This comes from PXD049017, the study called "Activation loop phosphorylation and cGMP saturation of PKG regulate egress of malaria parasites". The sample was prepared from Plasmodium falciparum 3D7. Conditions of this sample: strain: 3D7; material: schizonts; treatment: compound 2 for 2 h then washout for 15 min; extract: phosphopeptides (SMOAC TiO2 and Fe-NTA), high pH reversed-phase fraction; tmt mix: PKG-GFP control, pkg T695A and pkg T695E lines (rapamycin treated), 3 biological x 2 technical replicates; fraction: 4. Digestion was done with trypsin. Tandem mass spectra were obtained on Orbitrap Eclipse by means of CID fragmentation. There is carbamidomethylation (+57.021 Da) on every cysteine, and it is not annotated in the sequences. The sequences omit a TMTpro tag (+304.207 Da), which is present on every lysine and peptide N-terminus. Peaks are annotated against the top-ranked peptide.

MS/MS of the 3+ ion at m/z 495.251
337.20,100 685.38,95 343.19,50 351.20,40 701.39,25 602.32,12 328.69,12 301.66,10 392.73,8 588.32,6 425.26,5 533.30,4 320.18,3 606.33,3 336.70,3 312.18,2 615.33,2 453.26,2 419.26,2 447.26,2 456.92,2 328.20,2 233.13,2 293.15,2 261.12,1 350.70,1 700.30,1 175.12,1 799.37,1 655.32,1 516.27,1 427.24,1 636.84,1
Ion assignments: y1 (175.12), y2 (312.18), y3 (425.26), y4 (588.32), y5 (685.38), y5^2 (343.19), y6^2 (392.73), b1 (419.26), b2 (533.30), b3 (700.30), b4 (799.37), b8^2 (655.32), y7-H3PO4^2 (427.24), b2-NH3 (516.27), b3-H3PO4 (602.32), b4-H3PO4 (701.39), b8-H3PO4^2 (606.33), internal PY-CO (233.13), internal PY (261.12)
Match: NNS[+79.9663]VPYIHR (99%)
Modifications: phosphorylation on S3; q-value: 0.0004; Protein: HECT-type E3 ubiquitin transferase (PF3D7_0826100, Q8IB94); Protein's organism: Plasmodium falciparum; Measured neutral mass: 1482.731 Da; Residues the ladder does not order: none